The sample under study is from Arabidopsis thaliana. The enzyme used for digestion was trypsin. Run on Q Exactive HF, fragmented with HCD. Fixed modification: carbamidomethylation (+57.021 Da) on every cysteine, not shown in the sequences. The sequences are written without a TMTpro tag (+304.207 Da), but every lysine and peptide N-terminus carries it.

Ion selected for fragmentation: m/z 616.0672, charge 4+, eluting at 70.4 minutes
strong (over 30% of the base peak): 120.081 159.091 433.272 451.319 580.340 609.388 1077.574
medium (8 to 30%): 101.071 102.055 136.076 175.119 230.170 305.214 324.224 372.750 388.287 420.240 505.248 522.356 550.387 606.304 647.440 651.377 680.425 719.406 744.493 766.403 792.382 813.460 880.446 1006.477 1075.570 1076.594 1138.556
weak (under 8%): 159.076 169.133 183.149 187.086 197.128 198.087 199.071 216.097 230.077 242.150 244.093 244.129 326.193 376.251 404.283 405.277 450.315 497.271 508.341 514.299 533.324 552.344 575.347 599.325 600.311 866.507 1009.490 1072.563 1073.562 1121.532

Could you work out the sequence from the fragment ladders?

The precursor sits at m/z 616.0672 with charge 4+, so the neutral mass is 2460.240 Da.

From the C-terminus, the y series, with water plus one proton (19.018) as its origin:
y1 451.319: +432.301 = K(+304.21)
y2 522.356: +71.037 = A
y3 609.388: +87.032 = S
y4 680.425: +71.037 = A
y5 866.507: +186.082 = W
Step from the last y ion to MH+: 1594.74 = a gap of unknown composition

b series, read from the N-terminus, starting from a proton (1.007):
b1 433.272: +432.265 = Q with the terminal +304.21
b2 580.340: +147.068 = F
b3 651.377: +71.037 = A
b4 766.403: +115.026 = D
b5 880.446: +114.043 = N
b6 1009.490: +129.044 = E

Between the cleavages of b 1009.490 and y 866.507, by the precursor mass: 586.26 = a gap of unknown composition

Combined: QFADNE<586.26>WASAK. These steps give only the mass of each gap.

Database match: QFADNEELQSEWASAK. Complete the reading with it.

The gap of 586.26 is ELQSE, calculated 586.260.
Whole peptide: calculated 2460.242 Da, measured 2460.240.

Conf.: very high
Labelled peaks: [(451.319, "y1+"), (159.091, "imm W"), (433.272, "b1+"), (609.388, "y3+"), (120.081, "imm F"), (580.340, "b2+"), (522.356, "y2+"), (766.403, "b4+"), (1006.477, "y15-NH3++"), (651.377, "b3+"), (102.055, "imm E"), (305.214, "whole tag"), (680.425, "y4+"), (101.071, "imm Q"), (880.446, "b5+"), (242.150, "internal LQ"), (159.076, "internal AS"), (244.093, "internal NE"), (1009.490, "b6+"), (405.277, "a1+"), (216.097, "internal QS"), (198.087, "internal QS-H2O"), (552.344, "a2+"), (866.507, "y5+"), (230.077, "internal DN")]
Probably mixed in: DGEWVDVPPVK [z=3] - y2+ 550.387, b3+ 606.304, y3+ 647.440, y4+ 744.493, b4+ 792.382